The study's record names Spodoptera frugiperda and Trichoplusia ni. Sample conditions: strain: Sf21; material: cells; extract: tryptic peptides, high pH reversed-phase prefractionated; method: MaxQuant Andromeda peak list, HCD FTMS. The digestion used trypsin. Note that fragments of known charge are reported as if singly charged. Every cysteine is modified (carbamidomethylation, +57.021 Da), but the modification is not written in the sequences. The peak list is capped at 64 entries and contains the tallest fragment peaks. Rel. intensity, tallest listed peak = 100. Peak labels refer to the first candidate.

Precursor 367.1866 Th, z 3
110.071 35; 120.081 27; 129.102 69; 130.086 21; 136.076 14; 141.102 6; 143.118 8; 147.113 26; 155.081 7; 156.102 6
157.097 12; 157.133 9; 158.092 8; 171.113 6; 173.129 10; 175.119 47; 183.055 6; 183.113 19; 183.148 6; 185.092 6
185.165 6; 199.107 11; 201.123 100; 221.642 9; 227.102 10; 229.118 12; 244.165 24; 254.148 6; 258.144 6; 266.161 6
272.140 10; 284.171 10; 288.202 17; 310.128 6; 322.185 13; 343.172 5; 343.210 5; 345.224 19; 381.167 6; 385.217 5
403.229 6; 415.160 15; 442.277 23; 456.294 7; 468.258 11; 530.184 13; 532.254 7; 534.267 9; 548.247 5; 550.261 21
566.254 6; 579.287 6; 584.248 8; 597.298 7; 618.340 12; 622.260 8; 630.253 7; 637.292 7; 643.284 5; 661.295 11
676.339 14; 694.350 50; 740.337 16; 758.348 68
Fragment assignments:
147.113 y1 +K
284.171 y2 +H
385.217 y3 +T
532.254 y4 +M[Oxidation]
661.295 y5 +E
758.348 y6 +P
229.118 b2 +LD
129.102 y1-H2O
130.086 y1-NH3
266.161 y2-H2O
468.258 y4-CH4SO
597.298 y5-CH4SO
643.284 y5-H2O
694.350 y6-CH4SO
740.337 y6-H2O
201.123 a2
110.071 imm H
Putative peptide: LDIPEM[Oxidation]THK
Confidence in the match: near certain
Cleavages seen: 7 of 8; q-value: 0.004; Source protein: ATP-citrate synthase (LOC118278502, A0A9R0F5G6); Taxon: Spodoptera frugiperda; Neutral mass: 1098.538 Da